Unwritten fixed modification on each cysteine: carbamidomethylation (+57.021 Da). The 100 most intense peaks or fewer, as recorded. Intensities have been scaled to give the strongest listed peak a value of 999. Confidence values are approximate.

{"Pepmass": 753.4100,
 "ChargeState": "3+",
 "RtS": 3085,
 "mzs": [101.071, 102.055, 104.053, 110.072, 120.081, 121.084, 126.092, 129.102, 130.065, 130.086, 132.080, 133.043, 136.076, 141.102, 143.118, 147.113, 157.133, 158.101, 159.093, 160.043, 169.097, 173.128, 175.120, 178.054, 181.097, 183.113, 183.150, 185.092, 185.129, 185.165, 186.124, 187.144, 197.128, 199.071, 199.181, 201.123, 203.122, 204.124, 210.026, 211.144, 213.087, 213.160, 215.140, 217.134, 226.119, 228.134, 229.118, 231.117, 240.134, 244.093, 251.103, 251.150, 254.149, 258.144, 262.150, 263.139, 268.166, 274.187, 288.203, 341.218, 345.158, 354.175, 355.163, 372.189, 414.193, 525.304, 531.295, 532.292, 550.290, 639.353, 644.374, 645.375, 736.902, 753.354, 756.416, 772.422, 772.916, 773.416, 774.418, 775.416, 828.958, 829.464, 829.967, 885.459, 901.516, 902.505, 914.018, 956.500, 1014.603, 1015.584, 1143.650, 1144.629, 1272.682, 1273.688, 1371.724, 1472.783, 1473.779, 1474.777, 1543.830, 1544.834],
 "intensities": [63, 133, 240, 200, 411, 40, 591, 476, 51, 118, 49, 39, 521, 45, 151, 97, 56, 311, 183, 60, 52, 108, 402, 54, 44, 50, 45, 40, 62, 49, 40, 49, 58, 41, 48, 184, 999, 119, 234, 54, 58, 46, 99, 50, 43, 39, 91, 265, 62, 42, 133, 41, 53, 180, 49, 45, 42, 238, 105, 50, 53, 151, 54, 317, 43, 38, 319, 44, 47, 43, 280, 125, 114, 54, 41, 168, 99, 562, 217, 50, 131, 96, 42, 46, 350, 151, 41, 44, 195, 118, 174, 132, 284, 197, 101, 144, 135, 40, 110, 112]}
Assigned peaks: y1 = 175.120, y2 = 274.187, y5 = 531.295, y6 = 644.374, y7 = 773.416, y8 = 901.516, y9 = 1014.603, y10 = 1143.650, y11 = 1272.682, y12 = 1371.724, y13 = 1472.783, y13(2+) = 736.902, y14 = 1543.830, y14(2+) = 772.422, y15(2+) = 828.958, y16(2+) = 914.018, b2 = 231.117, b3 = 345.158, a2 = 203.122, internal-LA-CO = 157.133, internal-TV-CO = 173.128, internal-TV-H2O = 183.113, internal-LA = 185.129, internal-TV = 201.123, internal-VE = 229.118, internal-SK(ac)-H2O = 240.134, internal-SK(ac) = 258.144, internal-NSK(ac)-H2O = 354.175, internal-NSK(ac) = 372.189, imm(E) = 102.055, imm(M) = 104.053, imm(K(ac)-NH3) = 126.092, imm(K(ac)) = 143.118, a2 isotope = 204.124, y6 isotope = 645.375, y7 isotope = 774.418, y7 2nd isotope = 775.416, y15(2+) isotope = 829.464, y15(2+) 2nd isotope = 829.967, y11 isotope = 1273.688, y13 isotope = 1473.779, y13 2nd isotope = 1474.777, y14 isotope = 1544.834
Peptide call: MVNSK(ac)LATVEELKEIGAEVR (0.95)
Theoretical neutral mass: 2257.1988 Da | Precursor error: +4.2 ppm | Bonds covered: 16 of 19 | Species: Homo sapiens

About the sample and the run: Sample species: Homo sapiens. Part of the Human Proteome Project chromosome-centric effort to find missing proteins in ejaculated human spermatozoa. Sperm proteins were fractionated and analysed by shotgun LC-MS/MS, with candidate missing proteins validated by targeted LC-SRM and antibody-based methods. Conditions of this sample: material: ejaculated spermatozoa. enzyme=trypsin. Ions fragmented via HCD.